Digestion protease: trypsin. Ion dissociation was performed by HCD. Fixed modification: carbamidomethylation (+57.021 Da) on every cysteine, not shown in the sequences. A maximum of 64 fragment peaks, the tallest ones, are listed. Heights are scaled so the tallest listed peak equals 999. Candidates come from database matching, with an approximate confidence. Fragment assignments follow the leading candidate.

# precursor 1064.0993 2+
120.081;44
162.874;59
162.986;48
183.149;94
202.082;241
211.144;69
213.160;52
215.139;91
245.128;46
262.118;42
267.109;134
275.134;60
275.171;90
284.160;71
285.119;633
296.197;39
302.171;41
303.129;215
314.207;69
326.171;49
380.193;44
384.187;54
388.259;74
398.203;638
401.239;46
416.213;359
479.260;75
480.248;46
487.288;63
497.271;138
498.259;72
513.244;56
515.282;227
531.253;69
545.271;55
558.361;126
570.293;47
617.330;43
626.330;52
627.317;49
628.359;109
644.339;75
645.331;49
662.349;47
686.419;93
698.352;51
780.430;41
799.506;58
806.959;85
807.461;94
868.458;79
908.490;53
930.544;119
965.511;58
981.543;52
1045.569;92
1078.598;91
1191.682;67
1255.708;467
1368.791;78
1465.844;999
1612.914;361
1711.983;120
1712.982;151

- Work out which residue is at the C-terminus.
  Residue: lysine (K).

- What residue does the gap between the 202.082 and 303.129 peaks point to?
  The step is 101.047; threonine (T) has residue mass 101.048 and matches it.

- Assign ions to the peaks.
  y3 +GAK	275.171
y4 +I	388.259
y6 +GI	558.361
y7 +Q	686.419
y8 +L	799.506
y9 +M	930.544
y10 +D	1045.569
y12 +PI	1255.708
y12 2+	628.359
y13 +L	1368.791
y14 +P	1465.844
y15 +F	1612.914
y15 2+	806.959
y16 +V	1711.983
b2 +NS	202.082
b3 +T	303.129
b4 +I	416.213
b5 +V	515.282
b6 +F	662.349
b3-H2O	285.119
b4-H2O	398.203
b5-H2O	497.271
b5-NH3	498.259
b6-H2O	644.339
b6-NH3	645.331
a3	275.134
a5	487.288
int(PL-CO)	183.149
int(PL)	211.144
int(IV)	213.160
int(TI)	215.139
int(FP)	245.128
int(STI-H2O)	284.160
int(TIV-H2O)	296.197
int(STI)	302.171
int(TIV)	314.207
int(PID)	326.171
int(STIV)	401.239
int(PIDML)	570.293
int(PIDMLQ)	698.352
imm. F	120.081
y15 2+ isotope	807.461
y16 isotope	1712.982

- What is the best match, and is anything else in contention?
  {"NSTIVFPLPIDMLQGIIGAK": "99%"}

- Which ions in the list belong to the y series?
  y3, y4, y6, y7, y8, y9, y10, y12, y13, y14, y15 and y16.